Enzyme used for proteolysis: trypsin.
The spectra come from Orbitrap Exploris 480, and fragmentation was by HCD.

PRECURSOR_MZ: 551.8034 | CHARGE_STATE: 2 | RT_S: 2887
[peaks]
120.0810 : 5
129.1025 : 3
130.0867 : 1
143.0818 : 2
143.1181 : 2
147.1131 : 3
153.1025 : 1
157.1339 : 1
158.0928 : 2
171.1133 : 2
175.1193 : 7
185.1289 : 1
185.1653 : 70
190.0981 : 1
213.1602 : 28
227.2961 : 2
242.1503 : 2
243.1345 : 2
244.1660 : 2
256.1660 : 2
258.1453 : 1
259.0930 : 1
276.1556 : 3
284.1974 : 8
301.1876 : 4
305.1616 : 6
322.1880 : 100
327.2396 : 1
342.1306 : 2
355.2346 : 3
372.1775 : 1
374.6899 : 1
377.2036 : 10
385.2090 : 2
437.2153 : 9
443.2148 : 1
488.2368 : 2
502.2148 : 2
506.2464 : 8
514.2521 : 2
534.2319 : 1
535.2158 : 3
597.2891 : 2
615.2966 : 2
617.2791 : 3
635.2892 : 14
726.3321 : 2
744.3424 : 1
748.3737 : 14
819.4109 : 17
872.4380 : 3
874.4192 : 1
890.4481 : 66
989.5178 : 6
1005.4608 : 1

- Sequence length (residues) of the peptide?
  Peptide length = 10 residues.

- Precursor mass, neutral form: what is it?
  First m/z − 1.00728, then × 2: 1101.592 Da.

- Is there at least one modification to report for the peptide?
  None to report.

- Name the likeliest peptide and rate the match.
  - LVAAIEETEK	0.99

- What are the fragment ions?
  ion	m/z
y1-H2O+	129.10
y1-NH3+	130.09
internal AA	143.08
internal VA-CO	143.12
y1+	147.11
internal AI-CO	157.13
internal VA	171.11
internal AI	185.13
a2+	185.17
b2+	213.16
internal VAA	242.15
internal IE	243.13
internal AAI	256.17
y2-H2O+	258.15
internal EE	259.09
y2+	276.16
b3+	284.20
a4+	327.24
b4+	355.23
internal IEE	372.18
y6++	374.69
y3+	377.20
internal AAIE	385.21
y8-NH3++	437.22
internal AIEE	443.21
y4-H2O+	488.24
y4+	506.25
y5-H2O+	617.28
y5+	635.29
y6+	748.37
y7+	819.41
y8-H2O+	872.44
y8+	890.45
y9+	989.52

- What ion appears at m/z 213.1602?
  At m/z 213.1602 the ion is b2+, which denotes the first 2 residues (LV), charge 1+.